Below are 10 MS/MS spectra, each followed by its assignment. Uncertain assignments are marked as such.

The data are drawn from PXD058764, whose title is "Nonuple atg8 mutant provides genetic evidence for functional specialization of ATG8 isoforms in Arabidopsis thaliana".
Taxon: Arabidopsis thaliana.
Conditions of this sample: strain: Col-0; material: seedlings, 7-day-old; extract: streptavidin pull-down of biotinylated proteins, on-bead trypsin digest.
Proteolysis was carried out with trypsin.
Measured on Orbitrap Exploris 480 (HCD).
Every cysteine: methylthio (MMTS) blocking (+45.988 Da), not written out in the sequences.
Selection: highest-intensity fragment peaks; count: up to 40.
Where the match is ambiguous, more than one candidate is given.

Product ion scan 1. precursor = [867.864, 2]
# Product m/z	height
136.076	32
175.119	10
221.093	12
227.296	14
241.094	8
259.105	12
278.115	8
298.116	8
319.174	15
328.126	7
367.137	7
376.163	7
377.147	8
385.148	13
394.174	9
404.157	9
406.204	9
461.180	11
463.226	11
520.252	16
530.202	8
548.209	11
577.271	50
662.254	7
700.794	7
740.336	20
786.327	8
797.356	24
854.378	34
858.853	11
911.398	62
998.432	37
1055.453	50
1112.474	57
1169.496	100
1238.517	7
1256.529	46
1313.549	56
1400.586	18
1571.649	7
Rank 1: none found

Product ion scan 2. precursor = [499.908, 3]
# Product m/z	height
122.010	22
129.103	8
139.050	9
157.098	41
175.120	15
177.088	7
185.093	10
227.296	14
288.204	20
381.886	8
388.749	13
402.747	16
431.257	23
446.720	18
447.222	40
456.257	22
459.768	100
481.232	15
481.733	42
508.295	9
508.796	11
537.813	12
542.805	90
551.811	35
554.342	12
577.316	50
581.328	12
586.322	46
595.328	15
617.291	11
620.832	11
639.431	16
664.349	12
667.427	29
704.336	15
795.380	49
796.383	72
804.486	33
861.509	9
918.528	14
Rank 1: no confident match

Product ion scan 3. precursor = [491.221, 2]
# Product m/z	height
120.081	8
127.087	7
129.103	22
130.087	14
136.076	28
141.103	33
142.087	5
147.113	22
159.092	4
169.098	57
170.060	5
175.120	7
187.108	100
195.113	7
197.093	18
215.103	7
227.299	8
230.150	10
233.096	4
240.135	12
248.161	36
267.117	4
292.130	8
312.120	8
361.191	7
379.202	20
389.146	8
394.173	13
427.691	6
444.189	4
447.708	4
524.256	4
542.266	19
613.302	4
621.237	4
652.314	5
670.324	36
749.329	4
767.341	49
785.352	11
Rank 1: no reliable match

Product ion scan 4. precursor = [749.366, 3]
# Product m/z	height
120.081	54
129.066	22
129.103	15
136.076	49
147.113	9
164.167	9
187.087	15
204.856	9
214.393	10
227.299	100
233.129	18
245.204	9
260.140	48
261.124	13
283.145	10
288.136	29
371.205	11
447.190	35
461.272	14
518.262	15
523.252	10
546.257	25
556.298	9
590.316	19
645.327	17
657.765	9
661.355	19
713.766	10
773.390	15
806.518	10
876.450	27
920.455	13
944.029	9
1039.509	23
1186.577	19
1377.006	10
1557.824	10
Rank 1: TWPYADVVQFYQSAESNIK
Confidence: 0.90
Lower-ranked matches: none
PTMs: none; Chemical formula: C104H148N24O32; Theoretical neutral mass: 2245.0691 Da
Annotated peaks: y1 +K (147.113), y4 +SNI (461.272), y5 +E (590.316), y6 +A (661.355), y8 +QS (876.450), y9 +Y (1039.509), y10 +F (1186.577), b2 +TW (288.136), y1-H2O (129.103), a2 (260.140), int PY-CO (233.129), int PY (261.124), int PYAD (447.190), int PYADV (546.257), int PYADVV (645.327), F immonium (120.081), Y immonium (136.076)

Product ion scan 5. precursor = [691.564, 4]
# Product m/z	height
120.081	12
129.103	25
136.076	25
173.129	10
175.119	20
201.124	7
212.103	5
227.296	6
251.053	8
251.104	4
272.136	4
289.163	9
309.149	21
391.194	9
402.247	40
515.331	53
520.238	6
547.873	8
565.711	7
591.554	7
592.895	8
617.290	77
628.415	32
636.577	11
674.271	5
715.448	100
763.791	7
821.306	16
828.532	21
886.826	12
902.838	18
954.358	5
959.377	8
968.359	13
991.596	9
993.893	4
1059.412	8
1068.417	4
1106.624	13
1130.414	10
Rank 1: unidentified

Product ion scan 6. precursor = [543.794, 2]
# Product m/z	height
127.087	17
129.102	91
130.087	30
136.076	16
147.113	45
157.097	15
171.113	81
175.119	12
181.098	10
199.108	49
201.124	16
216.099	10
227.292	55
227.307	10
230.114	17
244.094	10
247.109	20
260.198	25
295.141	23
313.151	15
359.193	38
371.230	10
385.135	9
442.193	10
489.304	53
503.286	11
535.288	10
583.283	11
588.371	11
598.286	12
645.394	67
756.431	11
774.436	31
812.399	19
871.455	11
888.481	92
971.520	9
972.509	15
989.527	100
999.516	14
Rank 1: no reliable match

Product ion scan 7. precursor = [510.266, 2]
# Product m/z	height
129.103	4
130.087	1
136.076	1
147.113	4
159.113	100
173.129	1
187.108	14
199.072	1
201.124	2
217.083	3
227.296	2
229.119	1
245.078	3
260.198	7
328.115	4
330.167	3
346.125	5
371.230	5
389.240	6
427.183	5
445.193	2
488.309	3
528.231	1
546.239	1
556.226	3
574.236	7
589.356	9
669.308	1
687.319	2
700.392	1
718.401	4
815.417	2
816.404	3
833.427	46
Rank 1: VSDELSELK
Confidence: 0.95
Lower-ranked matches: none
PTMs: none; Chemical formula: C43H74N10O18; Theoretical neutral mass: 1018.5183 Da
Annotated peaks: y1 +K (147.113), y2 +L (260.198), y3 +E (389.240), y5 +LS (589.356), y6 +E (718.401), y7 +D (833.427), b2 +VS (187.108), y1-H2O (129.103), y1-NH3 (130.087), y3-H2O (371.230), y6-H2O (700.392), y7-H2O (815.417), y7-NH3 (816.404), a2 (159.113), int LS-CO (173.129), int SE-H2O (199.072), int LS (201.124), int SE (217.083), int DE (245.078), int ELS (330.167), int SDEL (445.193)

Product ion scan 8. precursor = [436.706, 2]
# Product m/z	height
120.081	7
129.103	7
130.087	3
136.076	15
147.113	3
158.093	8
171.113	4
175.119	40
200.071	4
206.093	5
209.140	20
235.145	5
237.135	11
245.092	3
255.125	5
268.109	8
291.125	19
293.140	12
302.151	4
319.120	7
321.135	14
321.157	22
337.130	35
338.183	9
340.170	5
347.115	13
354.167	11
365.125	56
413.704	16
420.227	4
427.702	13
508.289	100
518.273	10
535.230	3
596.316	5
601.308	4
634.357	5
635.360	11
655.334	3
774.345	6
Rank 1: no reliable match

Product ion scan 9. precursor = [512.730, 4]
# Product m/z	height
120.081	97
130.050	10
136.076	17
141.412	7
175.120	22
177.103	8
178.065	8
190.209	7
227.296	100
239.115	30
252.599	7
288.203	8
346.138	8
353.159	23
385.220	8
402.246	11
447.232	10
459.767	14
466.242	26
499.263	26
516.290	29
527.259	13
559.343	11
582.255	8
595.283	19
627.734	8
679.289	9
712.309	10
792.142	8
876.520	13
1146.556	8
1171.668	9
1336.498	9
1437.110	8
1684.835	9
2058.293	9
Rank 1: no reliable match

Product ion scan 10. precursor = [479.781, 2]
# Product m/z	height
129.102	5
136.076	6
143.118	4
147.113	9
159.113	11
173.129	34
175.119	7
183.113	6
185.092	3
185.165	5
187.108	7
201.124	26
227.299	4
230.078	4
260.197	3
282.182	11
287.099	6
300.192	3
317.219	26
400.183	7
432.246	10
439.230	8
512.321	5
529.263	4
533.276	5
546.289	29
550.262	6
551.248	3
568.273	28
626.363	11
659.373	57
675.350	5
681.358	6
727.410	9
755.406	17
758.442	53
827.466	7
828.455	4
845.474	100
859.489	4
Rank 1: ISVLNDGLK
Confidence: 0.90
Lower-ranked matches: none
PTMs: none; Chemical formula: C42H75N11O14; Theoretical neutral mass: 957.5495 Da
Annotated peaks: y1 +K (147.113), y2 +L (260.197), y3 +G (317.219), y4 +D (432.246), y5 +N (546.289), y6 +L (659.373), y7 +V (758.442), y8 +S (845.474), b2 +IS (201.124), b3 +V (300.192), y1-H2O (129.102), y5-NH3 (529.263), y8-H2O (827.466), y8-NH3 (828.455), b2-H2O (183.113), b3-H2O (282.182), b7-H2O (681.358), a2 (173.129), int SV-CO (159.113), int SV (187.108), int ND (230.078), int NDG (287.099), int LNDG (400.183)